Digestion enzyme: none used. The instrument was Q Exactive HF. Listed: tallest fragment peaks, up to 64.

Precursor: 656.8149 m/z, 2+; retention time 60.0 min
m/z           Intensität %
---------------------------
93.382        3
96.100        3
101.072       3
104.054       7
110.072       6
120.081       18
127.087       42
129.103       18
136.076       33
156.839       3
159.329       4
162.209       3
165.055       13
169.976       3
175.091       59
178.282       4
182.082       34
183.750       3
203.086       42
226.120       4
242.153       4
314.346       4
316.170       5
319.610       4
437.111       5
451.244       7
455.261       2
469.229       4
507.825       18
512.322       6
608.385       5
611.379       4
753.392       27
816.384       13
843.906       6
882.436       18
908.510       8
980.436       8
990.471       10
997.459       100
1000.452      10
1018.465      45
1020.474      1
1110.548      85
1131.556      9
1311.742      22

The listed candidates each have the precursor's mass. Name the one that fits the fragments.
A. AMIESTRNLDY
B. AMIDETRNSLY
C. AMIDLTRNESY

Option B. Looking at matched b and y ions, we get 6 for A, 9 for B and 7 for C.

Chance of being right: 0.99
Peak annotations:
y8	997.459
y9	1110.548
a2	175.091
b9	1018.465
b2	203.086
y1	182.082
Y immonium	136.076
y6	753.392
y7	882.436
a9	990.471
b9-H2O	1000.452
b10	1131.556
y8-NH3	980.436
M immonium	104.054
b3	316.170